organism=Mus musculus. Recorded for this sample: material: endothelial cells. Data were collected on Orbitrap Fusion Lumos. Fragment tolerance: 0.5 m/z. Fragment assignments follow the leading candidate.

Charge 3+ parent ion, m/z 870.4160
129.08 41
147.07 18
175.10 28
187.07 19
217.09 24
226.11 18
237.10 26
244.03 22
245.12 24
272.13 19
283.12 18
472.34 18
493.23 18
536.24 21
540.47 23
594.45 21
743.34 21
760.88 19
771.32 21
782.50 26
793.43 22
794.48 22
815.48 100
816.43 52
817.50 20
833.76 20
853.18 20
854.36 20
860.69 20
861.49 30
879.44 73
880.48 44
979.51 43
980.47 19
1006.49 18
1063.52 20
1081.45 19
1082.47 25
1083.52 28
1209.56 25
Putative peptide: unknown
Precursor neutral mass: 2608.226 Da